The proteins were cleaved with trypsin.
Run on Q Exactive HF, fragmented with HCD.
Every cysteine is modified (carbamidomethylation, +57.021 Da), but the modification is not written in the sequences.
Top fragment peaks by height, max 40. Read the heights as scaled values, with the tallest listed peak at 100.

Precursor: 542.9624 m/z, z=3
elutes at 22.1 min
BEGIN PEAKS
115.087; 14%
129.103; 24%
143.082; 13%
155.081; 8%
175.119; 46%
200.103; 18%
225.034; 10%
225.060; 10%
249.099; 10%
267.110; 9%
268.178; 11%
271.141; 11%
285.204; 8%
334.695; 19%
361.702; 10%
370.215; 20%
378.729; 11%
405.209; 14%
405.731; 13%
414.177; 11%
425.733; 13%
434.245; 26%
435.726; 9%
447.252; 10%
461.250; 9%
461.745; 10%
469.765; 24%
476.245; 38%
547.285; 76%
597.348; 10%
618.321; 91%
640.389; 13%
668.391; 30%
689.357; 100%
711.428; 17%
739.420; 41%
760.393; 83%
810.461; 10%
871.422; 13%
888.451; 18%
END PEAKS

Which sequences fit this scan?
1. KRPGSAAAQAAAAATER 0.99

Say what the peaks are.
175.12 (y1) | 405.21 (y3) | 476.25 (y4) | 547.29 (y5) | 618.32 (y6) | 689.36 (y7) | 760.39 (y8) | 888.45 (y9) | 285.20 (b2) | 597.35 (b6) | 668.39 (b7) | 334.70 (b7++) | 739.42 (b8) | 370.22 (b8++) | 434.25 (b9++) | 469.77 (b10++) | 871.42 (y9-NH3) | 435.73 (y9-H2O++) | 268.18 (b2-NH3) | 361.70 (b8-NH3++) | 425.73 (b9-NH3++) | 461.25 (b10-NH3++) | 640.39 (a7) | 711.43 (a8) | 115.09 (internal AA-CO) | 143.08 (internal AA) | 155.08 (internal PG) | 200.10 (internal AQ) | 271.14 (internal AAQ)